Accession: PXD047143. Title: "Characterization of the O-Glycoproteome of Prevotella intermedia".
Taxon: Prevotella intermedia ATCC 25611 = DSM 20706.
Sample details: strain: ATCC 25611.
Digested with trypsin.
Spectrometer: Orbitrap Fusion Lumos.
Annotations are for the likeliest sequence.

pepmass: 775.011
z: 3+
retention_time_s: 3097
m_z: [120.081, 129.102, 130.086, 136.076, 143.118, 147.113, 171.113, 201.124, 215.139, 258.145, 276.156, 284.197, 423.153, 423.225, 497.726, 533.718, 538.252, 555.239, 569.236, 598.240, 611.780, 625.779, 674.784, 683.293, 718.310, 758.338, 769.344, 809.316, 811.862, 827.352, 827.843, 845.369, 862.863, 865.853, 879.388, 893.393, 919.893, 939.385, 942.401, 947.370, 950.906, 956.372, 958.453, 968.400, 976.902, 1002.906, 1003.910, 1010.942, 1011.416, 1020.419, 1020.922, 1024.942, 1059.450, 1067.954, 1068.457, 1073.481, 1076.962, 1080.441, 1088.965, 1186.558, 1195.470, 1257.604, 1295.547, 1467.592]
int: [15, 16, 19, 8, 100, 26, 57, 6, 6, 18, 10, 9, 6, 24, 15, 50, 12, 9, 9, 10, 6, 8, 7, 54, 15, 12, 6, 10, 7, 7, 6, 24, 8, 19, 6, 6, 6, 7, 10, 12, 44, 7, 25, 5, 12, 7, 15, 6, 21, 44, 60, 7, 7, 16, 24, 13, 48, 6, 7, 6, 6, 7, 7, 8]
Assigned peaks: 147.113 [y(1)] | 276.156 [y(2)] | 423.225 [y(3)] | 538.252 [y(4)] | 758.338 [y(6)] | 845.369 [y(7)] | 958.453 [y(8)] | 1073.481 [y(9)] | 1186.558 [y(10)] | 1257.604 [y(11)] | 1467.592 [y(13)] | 862.863 [y(15)^2] | 976.902 [y(17)^2] | 1020.419 [y(18)^2] | 1076.962 [y(19)^2] | 718.310 [y(19)^3] | 171.113 [b(2)] | 284.197 [b(3)] | 129.102 [y(1)-H2O] | 130.086 [y(1)-NH3] | 258.145 [y(2)-H2O] | 968.400 [y(17)-NH3^2] | 1011.416 [y(18)-H2O^2] | 1067.954 [y(19)-H2O^2] | 1068.457 [y(19)-NH3^2] | 143.118 [a(2)] | 769.344 [precursor-NH3^3] | 201.124 [internal-LS] | 423.153 [internal-SGYD] | 120.081 [imm(F)] | 136.076 [imm(Y)] | 1020.922 [y(18)^2+i]
Top hit: AVLSNNAWGDALDISGYDFEK with a calcium ion in place of two protons (+37.947 Da) (unlocalised)
Confidence: fairly confident, 90%